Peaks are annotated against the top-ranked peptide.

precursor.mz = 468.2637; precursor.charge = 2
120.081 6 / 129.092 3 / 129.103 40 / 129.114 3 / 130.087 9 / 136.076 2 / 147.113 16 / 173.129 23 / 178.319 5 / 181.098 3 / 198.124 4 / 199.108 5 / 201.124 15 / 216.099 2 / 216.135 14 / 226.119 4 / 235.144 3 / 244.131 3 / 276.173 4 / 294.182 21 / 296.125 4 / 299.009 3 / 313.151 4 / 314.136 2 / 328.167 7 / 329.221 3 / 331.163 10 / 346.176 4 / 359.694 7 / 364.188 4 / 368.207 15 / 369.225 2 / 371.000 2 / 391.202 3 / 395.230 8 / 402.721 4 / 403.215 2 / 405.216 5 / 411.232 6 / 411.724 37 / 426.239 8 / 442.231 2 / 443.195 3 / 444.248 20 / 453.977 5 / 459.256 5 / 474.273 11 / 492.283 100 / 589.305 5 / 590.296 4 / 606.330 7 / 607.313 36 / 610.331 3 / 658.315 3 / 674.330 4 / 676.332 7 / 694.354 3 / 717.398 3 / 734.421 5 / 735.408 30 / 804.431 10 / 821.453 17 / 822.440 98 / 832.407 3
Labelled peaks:
ion	m/z
y1 +K	147.113
y2 +F	294.182
y3 +T	395.230
y4 +P	492.283
y5 +N[Deamidated]	607.313
y6 +K	735.408
y6(2+)	368.207
y7 +S	822.440
y7(2+)	411.724
b2 +IS	201.124
b3 +K	329.221
b4 +N[Deamidated]	444.248
y1-H2O	129.103
y1-NH3	130.087
y2-H2O	276.173
y4-H2O	474.273
y5-H2O	589.305
y6-H2O	717.398
y6-NH3(2+)	359.694
y7-H2O	804.431
y7-H2O(2+)	402.721
y7-NH3(2+)	403.215
b4-H2O	426.239
a2	173.129
parent-H2O(2+)	459.256
int PT-H2O	181.098
int SK-H2O	198.124
int PT	199.108
int SK	216.135
int KN[Deamidated]	244.131
int N[Deamidated]PT-H2O	296.125
int SKN[Deamidated]-H2O	313.151
int N[Deamidated]PT	314.136
int PTF-H2O	328.167
int SKN[Deamidated]	331.163
int PTF	346.176
int KN[Deamidated]PT	442.231
imm(F)	120.081
Proposed peptide: ISKN[Deamidated]PTFK
ID confidence: 99%
Molecular formula: C43H70N10O13
Theoretical neutral mass: 934.5124 Da
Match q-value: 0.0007
Protein's organism: Homo sapiens
Observed mass: 934.513 Da

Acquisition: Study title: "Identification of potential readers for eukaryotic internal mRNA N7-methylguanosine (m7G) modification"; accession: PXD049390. Derived from Homo sapiens. Conditions of this sample: strain: HepG2; material: cell lysate; extract: biotinylated RNA probe streptavidin pull-down; fraction: gel band 05. Proteolysis was carried out with trypsin. For these measurements the instrument was Orbitrap Fusion Lumos.